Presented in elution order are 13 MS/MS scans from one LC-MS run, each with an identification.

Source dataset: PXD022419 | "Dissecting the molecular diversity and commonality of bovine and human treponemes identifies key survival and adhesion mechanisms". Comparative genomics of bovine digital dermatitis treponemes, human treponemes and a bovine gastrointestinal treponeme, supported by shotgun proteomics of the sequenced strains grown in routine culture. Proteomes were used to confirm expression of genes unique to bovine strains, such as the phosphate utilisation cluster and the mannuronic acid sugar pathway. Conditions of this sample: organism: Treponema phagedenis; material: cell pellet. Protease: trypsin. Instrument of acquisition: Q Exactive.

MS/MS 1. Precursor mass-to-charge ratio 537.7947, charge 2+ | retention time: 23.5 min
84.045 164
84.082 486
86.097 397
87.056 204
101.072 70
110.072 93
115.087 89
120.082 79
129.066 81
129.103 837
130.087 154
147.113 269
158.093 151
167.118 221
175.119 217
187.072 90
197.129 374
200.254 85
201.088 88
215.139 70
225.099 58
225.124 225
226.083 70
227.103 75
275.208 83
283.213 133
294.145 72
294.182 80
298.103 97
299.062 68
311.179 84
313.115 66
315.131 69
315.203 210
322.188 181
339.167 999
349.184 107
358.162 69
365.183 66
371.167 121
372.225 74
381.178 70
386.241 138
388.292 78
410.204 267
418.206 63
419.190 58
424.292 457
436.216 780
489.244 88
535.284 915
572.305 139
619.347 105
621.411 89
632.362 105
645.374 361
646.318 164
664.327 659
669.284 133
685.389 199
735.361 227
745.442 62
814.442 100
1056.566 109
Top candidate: QNSLEDLKK - fairly confident, 90%
Modified residues: none; Matched intensity: 26%; Cleavages seen: 5 of 8; Neutral mass: 1073.575 Da; Order not fixed by the main ion series: Q1-S3, E5-D6
Ions assigned: 129.103 (y1-H2O+), 84.082 (Imm-K-NH3), 86.097 (Imm-L/I), 147.113 (y1+), 87.056 (Imm-N), 84.045 (Imm-E-H2O), 130.087 (y1-NH3+), 669.284 (b6-H2O+), 632.362 (y5+), 275.208 (y2+), 388.292 (y3+), 226.083 (b2-NH3+), 101.072 (a1+), 313.115 (b3-NH3+), 745.442 (y6+), 225.099 (b2-H2O+)
Further peaks fit a co-eluting peptide: AATM[+15.9949]LADAPAK, 2+, precursor 538.28. Ions: 315.203 (y3+), 386.241 (y4+), 572.305 (y6+), 685.389 (y7+)

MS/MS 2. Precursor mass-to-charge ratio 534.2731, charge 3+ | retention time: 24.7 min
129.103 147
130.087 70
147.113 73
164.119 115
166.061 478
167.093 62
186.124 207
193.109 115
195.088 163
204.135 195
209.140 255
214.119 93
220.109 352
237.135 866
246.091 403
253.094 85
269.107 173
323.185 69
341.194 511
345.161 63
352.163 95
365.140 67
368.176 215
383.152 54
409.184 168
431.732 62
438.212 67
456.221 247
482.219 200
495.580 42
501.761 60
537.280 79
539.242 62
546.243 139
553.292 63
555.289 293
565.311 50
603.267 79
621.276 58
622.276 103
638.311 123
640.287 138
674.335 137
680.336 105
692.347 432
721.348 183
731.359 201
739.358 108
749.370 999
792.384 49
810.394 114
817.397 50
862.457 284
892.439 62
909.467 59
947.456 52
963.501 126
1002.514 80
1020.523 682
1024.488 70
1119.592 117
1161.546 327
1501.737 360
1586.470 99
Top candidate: VHMNVGTIGHVDHGK - confident, 99%
Modified residues: none; Matched intensity: 77%; Cleavages seen: 14 of 14; Neutral mass: 1599.797 Da; Order not fixed by the main ion series: none
Ions assigned: 749.370 (y7+), 237.135 (b2+), 1020.523 (y10+), 341.194 (y3+), 692.347 (y6+), 246.091 (int MN), 1501.737 (y14+), 555.289 (y5+), 862.457 (y8+), 209.140 (a2+), 456.221 (y4+), 368.176 (b3+), 186.124 (y2-H2O+), 731.359 (y7-H2O+), 482.219 (b4+), 204.135 (y2+), 721.348 (b7-H2O+), 269.107 (int HM), 409.184 (int GHVD), 195.088 (int GH), 129.103 (y1-H2O+), 674.335 (y6-H2O+), 963.501 (y9+), 638.311 (b6+), 1119.592 (y11+), 739.358 (b7+), 352.163 (int HVD), 214.119 (int NV), 253.094 (int DH), 1002.514 (y10-H2O+), 537.280 (y5-H2O+), 147.113 (y1+), 130.087 (y1-NH3+), 323.185 (y3-H2O+), 438.212 (y4-H2O+), 345.161 (int MNV), 167.093 (int GH-CO), 892.439 (b9-NH3+), 431.732 (y8++), 501.761 (y10-H2O++), 909.467 (b9+), 621.276 (b6-NH3+), 383.152 (int HMN)

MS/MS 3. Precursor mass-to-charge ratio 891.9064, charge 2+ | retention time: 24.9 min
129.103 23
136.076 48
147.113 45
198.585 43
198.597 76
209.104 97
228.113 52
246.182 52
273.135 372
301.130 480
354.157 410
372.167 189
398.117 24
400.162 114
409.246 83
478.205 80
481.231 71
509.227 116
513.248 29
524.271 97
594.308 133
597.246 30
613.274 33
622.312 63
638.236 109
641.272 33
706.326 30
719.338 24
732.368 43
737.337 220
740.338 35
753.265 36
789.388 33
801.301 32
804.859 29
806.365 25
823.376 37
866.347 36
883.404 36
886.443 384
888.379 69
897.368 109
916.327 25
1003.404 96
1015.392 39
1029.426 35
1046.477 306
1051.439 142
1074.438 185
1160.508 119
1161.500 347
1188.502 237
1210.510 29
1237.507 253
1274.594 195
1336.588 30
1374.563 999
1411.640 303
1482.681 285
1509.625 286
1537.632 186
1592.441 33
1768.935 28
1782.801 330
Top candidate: HYAHIDC[+57.0215]PGHADYVK - confident, 99%
Modified residues: carbamidomethylation on C7; Matched intensity: 80%; Cleavages seen: 14 of 14; Neutral mass: 1781.798 Da; Order not fixed by the main ion series: none
Ions assigned: 1374.563 (b12+), 301.130 (b2+), 354.157 (b3-H2O+), 886.443 (y8+), 273.135 (a2+), 1161.500 (y10+), 1782.801 (prec+), 1046.477 (y9+), 1411.640 (y12+), 1509.625 (a13+), 1482.681 (y13+), 1188.502 (b10+), 737.337 (b6+), 1274.594 (y11+), 372.167 (b3+), 1537.632 (b13+), 1051.439 (b9+), 1160.508 (a10+), 509.227 (b4+), 897.368 (b7+), 524.271 (y4+), 209.104 (int AH), 409.246 (y3+), 478.205 (int PGHAD), 481.231 (a4+), 622.312 (b5+), 246.182 (y2+), 136.076 (Imm-Y), 147.113 (y1+), 732.368 (y6+), 823.376 (y14++), 641.272 (int PGHADY), 789.388 (y7+), 706.326 (y12++), 129.103 (y1-H2O+)

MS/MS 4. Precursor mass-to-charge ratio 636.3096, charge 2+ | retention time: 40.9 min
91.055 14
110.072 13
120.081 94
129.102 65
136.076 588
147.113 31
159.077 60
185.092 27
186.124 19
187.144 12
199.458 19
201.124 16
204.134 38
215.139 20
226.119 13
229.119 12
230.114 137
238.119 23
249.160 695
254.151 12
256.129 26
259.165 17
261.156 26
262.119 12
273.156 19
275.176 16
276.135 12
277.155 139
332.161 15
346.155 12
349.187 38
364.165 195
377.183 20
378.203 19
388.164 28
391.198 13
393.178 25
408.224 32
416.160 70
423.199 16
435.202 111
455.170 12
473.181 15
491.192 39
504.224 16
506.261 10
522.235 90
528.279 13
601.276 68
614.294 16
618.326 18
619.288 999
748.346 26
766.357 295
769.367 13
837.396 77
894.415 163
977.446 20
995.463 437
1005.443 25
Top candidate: YITGAFPSAC[+57.0215]GK - confident, 99%
Modified residues: carbamidomethylation on C10; Matched intensity: 91%; Cleavages seen: 10 of 11; Neutral mass: 1270.605 Da; Order not fixed by the main ion series: Y1-I2
Ions assigned: 619.288 (y6+), 249.160 (a2+), 136.076 (Imm-Y), 995.463 (y10+), 766.357 (y7+), 364.165 (y3+), 894.415 (y9+), 277.155 (b2+), 230.114 (int TGA), 435.202 (y4+), 120.081 (Imm-F), 522.235 (y5+), 837.396 (y8+), 416.160 (int PSAC[+57.0215]), 601.276 (y6-H2O+), 129.102 (y1-H2O+), 159.077 (int TG), 204.134 (y2+), 147.113 (y1+), 185.092 (int PS), 748.346 (y7-H2O+), 256.129 (int PSA), 238.119 (int PSA-H2O), 977.446 (y10-H2O+), 377.183 (int TGAF), 215.139 (int IT), 378.203 (b3+), 186.124 (y2-H2O+), 504.224 (y5-H2O+), 473.181 (int PSAC[+57.0215]G), 332.161 (int FPS), 276.135 (int GAF), 187.144 (int IT-CO), 346.155 (y3-H2O+), 506.261 (b5+)

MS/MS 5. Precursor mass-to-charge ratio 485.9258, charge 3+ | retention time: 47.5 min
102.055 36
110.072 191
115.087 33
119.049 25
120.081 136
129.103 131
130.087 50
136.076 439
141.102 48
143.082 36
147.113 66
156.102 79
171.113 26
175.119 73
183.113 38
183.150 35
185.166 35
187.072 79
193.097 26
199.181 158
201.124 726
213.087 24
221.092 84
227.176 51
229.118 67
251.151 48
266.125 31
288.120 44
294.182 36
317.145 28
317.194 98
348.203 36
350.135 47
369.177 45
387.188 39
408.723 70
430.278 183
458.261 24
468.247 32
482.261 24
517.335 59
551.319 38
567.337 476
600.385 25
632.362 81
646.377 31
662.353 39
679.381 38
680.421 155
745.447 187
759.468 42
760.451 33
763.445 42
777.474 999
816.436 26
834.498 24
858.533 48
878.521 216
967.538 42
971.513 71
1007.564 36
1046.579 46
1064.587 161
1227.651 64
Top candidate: DIYGETPLHIAAR - confident, 99%
Modified residues: none; Matched intensity: 69%; Cleavages seen: 10 of 12; Neutral mass: 1454.756 Da; Order not fixed by the main ion series: D1-I2
Ions assigned: 777.474 (y7+), 201.124 (a2+), 567.337 (y5+), 136.076 (Imm-Y), 878.521 (y8+), 110.072 (Imm-H), 430.278 (y4+), 1064.587 (y10+), 680.421 (y6+), 317.194 (y3+), 221.092 (int YG), 187.072 (int GE), 175.119 (y1+), 229.118 (b2+), 1227.651 (y11+), 251.151 (int LH), 350.135 (int YGE), 1046.579 (y10-H2O+), 288.120 (int GET), 662.353 (y12-NH3++), 143.082 (int AA), 1007.564 (y9+), 102.055 (Imm-E), 348.203 (int PLH), 760.451 (y7-NH3+), 115.087 (int AA-CO), 193.097 (int YG-CO)

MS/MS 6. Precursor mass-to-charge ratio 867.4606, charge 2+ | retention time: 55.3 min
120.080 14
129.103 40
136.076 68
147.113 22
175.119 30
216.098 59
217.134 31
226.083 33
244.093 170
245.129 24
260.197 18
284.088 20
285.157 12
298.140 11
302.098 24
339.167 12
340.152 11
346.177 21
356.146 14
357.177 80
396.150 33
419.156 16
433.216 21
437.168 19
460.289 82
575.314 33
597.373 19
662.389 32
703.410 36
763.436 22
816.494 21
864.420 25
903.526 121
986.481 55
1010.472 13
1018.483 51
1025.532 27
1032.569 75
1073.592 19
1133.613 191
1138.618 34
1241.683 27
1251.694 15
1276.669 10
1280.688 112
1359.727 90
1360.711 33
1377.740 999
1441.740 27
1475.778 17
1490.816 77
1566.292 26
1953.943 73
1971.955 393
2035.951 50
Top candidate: NELPFTESLKDTIAR - confident, 99%
Modified residues: none; Matched intensity: 65%; Cleavages seen: 11 of 14; Neutral mass: 1732.907 Da; Order not fixed by the main ion series: N1-E2, T12-A14
Ions assigned: 1377.740 (y12+), 1133.613 (y10+), 244.093 (b2+), 903.526 (y8+), 1280.688 (y11+), 1359.727 (y12-H2O+), 460.289 (y4+), 357.177 (b3+), 1490.816 (y13+), 1032.569 (y9+), 216.098 (a2+), 703.410 (y6+), 226.083 (b2-H2O+), 1360.711 (y12-NH3+), 575.314 (y5+), 217.134 (int PF-CO), 175.119 (y1+), 245.129 (int PF), 346.177 (int PFT), 816.494 (y7+), 120.080 (Imm-F), 339.167 (b3-H2O+), 340.152 (b3-NH3+)
Further peaks fit a co-eluting peptide: KAGVQIIFDTPAYAIK, 2+, precursor 867.99. Ions: 147.113 (y1+), 260.197 (y2+), 597.373 (b6+), 662.389 (y6+), 763.436 (y7+), 1025.532 (y9+), 1138.618 (y10+), 1241.683 (b12+), 1251.694 (y11+)

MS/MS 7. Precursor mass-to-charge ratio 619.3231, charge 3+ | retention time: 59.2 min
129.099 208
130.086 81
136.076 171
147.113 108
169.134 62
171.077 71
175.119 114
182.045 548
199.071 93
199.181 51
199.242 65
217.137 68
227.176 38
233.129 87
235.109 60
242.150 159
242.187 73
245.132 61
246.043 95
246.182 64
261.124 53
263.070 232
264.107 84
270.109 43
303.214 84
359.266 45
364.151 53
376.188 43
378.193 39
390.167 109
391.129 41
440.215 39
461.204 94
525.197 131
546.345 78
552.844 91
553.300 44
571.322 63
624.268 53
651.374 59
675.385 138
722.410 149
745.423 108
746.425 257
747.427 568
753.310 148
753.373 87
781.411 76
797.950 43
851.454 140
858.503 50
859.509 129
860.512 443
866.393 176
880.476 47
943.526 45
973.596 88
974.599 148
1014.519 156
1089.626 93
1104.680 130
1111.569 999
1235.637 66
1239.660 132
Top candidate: DM[+15.9949]AGLLKPYEAYELVK - confident, 99%
Modified residues: oxidation on M2; Matched intensity: 39%; Cleavages seen: 11 of 15; Neutral mass: 1854.947 Da; Order not fixed by the main ion series: D1-M2, A3-G4, Y12-E13
Ions assigned: 1111.569 (y9+), 263.070 (b2+), 136.076 (Imm-Y), 242.150 (int AGL), 1014.519 (y8+), 722.410 (y6+), 753.310 (int PYEAYE), 851.454 (y7+), 1239.660 (y10+), 390.167 (int PYE), 147.113 (y1+), 461.204 (int PYEA), 199.071 (b2-CH4SO+), 130.086 (y1-NH3+), 246.182 (y2+), 651.374 (y5+), 624.268 (int PYEAY), 364.151 (int YEA), 359.266 (y3+), 553.300 (b6-CH4SO+), 270.109 (b3-CH4SO+), 391.129 (b4+), 440.215 (b5-CH4SO+)

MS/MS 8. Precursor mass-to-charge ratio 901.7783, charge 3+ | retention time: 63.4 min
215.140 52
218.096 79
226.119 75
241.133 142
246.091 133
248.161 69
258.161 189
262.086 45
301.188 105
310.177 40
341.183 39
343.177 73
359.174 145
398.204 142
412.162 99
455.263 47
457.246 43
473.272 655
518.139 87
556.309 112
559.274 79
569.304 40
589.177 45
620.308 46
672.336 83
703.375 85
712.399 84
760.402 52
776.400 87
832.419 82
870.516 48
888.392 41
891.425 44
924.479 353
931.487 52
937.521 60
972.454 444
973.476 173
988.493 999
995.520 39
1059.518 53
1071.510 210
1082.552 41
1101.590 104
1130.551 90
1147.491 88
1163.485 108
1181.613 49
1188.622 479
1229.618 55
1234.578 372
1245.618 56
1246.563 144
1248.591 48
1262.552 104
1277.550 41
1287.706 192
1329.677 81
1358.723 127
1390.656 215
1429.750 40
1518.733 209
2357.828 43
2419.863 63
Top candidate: NMITGAAQMDGGVLVVSAPDGVM[+15.9949]PQTK - fairly confident, 90%
Modified residues: oxidation on M23; Matched intensity: 29%; Cleavages seen: 11 of 26; Neutral mass: 2702.313 Da; Order not fixed by the main ion series: N1-M2, T4-G12, L14-V15, V16-S17, A18-P19, G21-V22, P24-Q25, T26-K27
Ions assigned: 473.272 (y4+), 924.479 (y9-CH4SO+), 359.174 (b3+), 1246.563 (b13+), 246.091 (b2+), 556.309 (y5-CH4SO+), 1147.491 (b12+), 776.400 (y7+), 712.399 (y7-CH4SO+), 218.096 (a2+), 248.161 (y2+), 1245.618 (y12+), 1229.618 (y25++), 1059.518 (y10+), 1181.613 (y12-CH4SO+), 455.263 (y4-H2O+), 620.308 (y5+), 891.425 (y8+), 1082.552 (y11-CH4SO+), 995.520 (y10-CH4SO+)

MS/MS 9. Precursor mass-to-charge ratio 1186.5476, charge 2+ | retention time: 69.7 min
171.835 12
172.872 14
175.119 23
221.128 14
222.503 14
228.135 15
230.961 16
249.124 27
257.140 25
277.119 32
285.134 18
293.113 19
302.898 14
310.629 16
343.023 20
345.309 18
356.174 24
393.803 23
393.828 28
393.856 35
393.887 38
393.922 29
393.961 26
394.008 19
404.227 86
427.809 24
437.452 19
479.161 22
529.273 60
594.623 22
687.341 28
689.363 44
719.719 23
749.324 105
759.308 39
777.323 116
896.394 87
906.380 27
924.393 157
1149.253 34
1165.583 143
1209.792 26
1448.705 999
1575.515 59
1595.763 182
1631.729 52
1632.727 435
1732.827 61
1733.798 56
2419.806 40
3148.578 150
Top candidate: EYFEAHFPADFISEGLDQTR - fairly confident, 90%
Modified residues: none; Matched intensity: 61%; Cleavages seen: 8 of 19; Neutral mass: 2371.081 Da; Order not fixed by the main ion series: E1-Y2, F3-A5, P8-D10, F11-E14, G15-D17, Q18-T19
Ions assigned: 1448.705 (y13+), 1595.763 (y14+), 924.393 (b7+), 1165.583 (y10+), 777.323 (b6+), 749.324 (a6+), 896.394 (a7+), 404.227 (y3+), 1732.827 (y15+), 689.363 (y6+), 759.308 (b6-H2O+), 277.119 (int FE), 249.124 (int FE-CO), 906.380 (b7-H2O+), 257.140 (int HF-CO), 356.174 (int AHF), 175.119 (y1+), 293.113 (b2+), 285.134 (int HF)

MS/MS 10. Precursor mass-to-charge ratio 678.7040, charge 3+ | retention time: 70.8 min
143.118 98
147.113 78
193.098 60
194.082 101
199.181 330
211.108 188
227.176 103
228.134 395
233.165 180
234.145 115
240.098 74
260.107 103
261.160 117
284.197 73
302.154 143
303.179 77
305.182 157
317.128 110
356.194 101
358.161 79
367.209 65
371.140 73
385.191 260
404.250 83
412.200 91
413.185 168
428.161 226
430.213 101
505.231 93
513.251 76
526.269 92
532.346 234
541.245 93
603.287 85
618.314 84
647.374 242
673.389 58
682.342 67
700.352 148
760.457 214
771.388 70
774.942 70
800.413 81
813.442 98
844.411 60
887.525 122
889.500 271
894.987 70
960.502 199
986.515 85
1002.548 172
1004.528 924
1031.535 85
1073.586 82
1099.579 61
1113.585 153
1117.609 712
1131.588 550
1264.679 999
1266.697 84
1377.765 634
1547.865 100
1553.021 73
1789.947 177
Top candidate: VQQMGIIFIDEIDKVASK - confident, 99%
Modified residues: none; Matched intensity: 65%; Cleavages seen: 15 of 17; Neutral mass: 2033.090 Da; Order not fixed by the main ion series: V1-Q2, G5-I6
Ions assigned: 1264.679 (y11+), 1004.528 (y9+), 1117.609 (y10+), 1377.765 (y12+), 228.134 (b2+), 199.181 (int II-CO), 889.500 (y8+), 647.374 (y6+), 532.346 (y5+), 760.457 (y7+), 211.108 (b2-NH3+), 233.165 (int IF-CO), 1789.947 (y16-NH3+), 305.182 (y3+), 302.154 (int MGI), 261.160 (int IF), 234.145 (y2+), 317.128 (int QMG), 260.107 (int QM), 227.176 (int II), 356.194 (b3+), 430.213 (int QMGI), 1547.865 (y14+), 505.231 (int FIDE), 986.515 (y9-H2O+), 404.250 (y4+), 358.161 (int IDE), 147.113 (y1+), 284.197 (int GII), 894.987 (y16-H2O++)

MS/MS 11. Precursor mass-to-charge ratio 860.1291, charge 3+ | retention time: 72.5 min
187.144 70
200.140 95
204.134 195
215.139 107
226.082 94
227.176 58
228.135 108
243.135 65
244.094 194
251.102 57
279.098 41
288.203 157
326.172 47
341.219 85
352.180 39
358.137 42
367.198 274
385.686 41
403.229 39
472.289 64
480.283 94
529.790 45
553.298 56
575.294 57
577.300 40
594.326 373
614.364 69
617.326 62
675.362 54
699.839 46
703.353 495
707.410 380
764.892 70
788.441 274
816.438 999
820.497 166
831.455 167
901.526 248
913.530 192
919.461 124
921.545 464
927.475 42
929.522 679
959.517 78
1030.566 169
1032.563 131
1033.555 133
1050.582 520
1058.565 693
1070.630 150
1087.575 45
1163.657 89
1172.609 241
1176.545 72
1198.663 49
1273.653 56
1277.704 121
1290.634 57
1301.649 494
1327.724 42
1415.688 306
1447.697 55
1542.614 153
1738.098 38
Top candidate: RPGTYQLLENENLETLINLYGK - fairly confident, 90%
Modified residues: none; Matched intensity: 81%; Cleavages seen: 16 of 21; Neutral mass: 2577.365 Da; Order not fixed by the main ion series: R1-Y5, G21-K22
Ions assigned: 816.438 (b7+), 1058.565 (b9+), 929.522 (b8+), 1050.582 (y9+), 703.353 (b6+), 1301.649 (b11+), 921.545 (y8+), 707.410 (y6+), 594.326 (y5+), 1415.688 (b12+), 367.198 (y3+), 788.441 (a7+), 901.526 (a8+), 1172.609 (b10+), 204.134 (y2+), 244.094 (int EN), 1030.566 (a9+), 820.497 (y7+), 1033.555 (y9-NH3+), 1277.704 (y11+), 228.135 (int NL), 215.139 (int TL), 200.140 (int NL-CO), 480.283 (y4+), 226.082 (int EN-H2O), 341.219 (int LIN), 187.144 (int TL-CO), 764.892 (b13++), 243.135 (int LE), 227.176 (int LL), 575.294 (b5+), 1273.653 (a11+), 675.362 (a6+), 699.839 (b12-NH3++), 529.790 (b9++), 927.475 (b16-H2O++), 358.137 (int NEN), 577.300 (y5-NH3+), 352.180 (b6++)
Further peaks fit a co-eluting peptide: DYLGAEGVWIAAPLSR, 2+, precursor 859.45. Ions: 279.098 (b2+), 472.289 (y4+), 614.364 (y6+), 913.530 (y8+), 1198.663 (y11+)

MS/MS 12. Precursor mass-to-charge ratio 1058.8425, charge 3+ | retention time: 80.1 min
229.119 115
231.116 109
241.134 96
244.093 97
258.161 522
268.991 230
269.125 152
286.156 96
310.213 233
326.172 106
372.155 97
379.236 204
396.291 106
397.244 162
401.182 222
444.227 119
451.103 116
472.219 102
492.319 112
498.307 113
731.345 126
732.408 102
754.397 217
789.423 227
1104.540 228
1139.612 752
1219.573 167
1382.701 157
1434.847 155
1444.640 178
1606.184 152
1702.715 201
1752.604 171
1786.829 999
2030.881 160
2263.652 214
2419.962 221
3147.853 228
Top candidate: WVDAYPIVSIEDPLDQNDWEGYAHITK - fairly confident, 90%
Modified residues: none; Matched intensity: 52%; Cleavages seen: 11 of 26; Neutral mass: 3173.506 Da; Order not fixed by the main ion series: W1-V2, Y5-I10, E11-D12, P13-D15, Q16-N17, W19-E20, Y22-A23, H24-K27
Ions assigned: 1786.829 (y15+), 258.161 (a2+), 310.213 (int PIV), 1104.540 (y9+), 789.423 (y7+), 401.182 (b3+), 1444.640 (y12-NH3+), 1219.573 (y10+), 397.244 (int PIVS), 2030.881 (y17+), 731.345 (y12++), 444.227 (a4+), 229.119 (int LD), 498.307 (y4+), 326.172 (int DPL), 472.219 (b4+), 732.408 (y6+), 244.093 (int DQ), 286.156 (b2+)

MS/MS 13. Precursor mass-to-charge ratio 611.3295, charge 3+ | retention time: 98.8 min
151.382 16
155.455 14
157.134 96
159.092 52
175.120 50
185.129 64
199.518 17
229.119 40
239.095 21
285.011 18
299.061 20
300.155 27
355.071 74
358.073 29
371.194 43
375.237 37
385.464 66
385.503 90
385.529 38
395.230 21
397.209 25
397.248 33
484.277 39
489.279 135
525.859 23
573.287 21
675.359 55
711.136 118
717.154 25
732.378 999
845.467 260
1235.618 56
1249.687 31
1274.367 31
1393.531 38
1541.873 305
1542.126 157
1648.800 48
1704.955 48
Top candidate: ALIDAIENFLGWNTVR - confident, 99%
Modified residues: none; Matched intensity: 59%; Cleavages seen: 9 of 15; Neutral mass: 1830.967 Da; Order not fixed by the main ion series: A1-L2, I3-A5, E7-F9, T14-V15
Ions assigned: 732.378 (y6+), 845.467 (y7+), 489.279 (y4+), 157.134 (a2+), 185.129 (b2+), 1235.618 (y10+), 675.359 (y5+), 159.092 (Imm-W), 175.120 (y1+), 229.119 (int ID), 484.277 (b5+), 375.237 (y3+), 300.155 (int IDA), 395.230 (b4-H2O+)